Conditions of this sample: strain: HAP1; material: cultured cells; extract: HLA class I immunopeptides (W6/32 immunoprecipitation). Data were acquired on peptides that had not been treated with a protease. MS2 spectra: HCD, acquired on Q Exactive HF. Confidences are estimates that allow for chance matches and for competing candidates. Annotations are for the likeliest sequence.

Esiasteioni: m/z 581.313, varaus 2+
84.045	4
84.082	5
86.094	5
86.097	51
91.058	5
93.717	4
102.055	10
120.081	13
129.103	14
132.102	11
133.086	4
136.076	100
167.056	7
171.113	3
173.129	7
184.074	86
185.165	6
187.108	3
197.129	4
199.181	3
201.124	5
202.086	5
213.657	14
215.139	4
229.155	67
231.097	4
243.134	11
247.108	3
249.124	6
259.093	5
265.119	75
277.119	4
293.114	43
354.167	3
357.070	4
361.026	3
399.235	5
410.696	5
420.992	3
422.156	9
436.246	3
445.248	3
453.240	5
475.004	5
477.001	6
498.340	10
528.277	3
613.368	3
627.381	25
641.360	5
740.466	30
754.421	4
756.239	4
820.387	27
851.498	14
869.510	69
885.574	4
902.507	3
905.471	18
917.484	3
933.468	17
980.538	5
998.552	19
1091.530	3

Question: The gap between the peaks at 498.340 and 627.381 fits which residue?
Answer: Gap of 129.041 observed, consistent with residue mass 129.043 for glutamate (E).

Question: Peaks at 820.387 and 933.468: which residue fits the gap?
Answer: The step is 113.081; leucine or isoleucine (L/I) has residue mass 113.084 and matches it.

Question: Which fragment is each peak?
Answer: {"Imm-E-H2O": 84.045, "Imm-L/I": 86.097, "Imm-E": 102.055, "y1": 132.102, "Imm-Y": 136.076, "internal EL-CO": 215.139, "y2": 229.155, "internal EE-CO": 231.097, "internal EL": 243.134, "internal EE": 259.093, "a2": 265.119, "b2": 293.114, "internal LER": 399.235, "b6++": 410.696, "b3": 422.156, "y4": 498.340, "internal ELER": 528.277, "y5": 627.381, "y6": 740.466, "b6": 820.387, "y7-H2O": 851.498, "y7": 869.510, "a7": 905.471, "b7": 933.468, "y8-H2O": 980.538, "y8": 998.552}

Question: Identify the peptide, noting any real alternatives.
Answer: YEELERIPL [99%]

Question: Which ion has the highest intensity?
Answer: The m/z 136.076 peak is Imm-Y, meaning the immonium ion of tyrosine.

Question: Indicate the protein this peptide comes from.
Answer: Selenoprotein M (SELENOM, Q8WWX9), residues 89 to 97.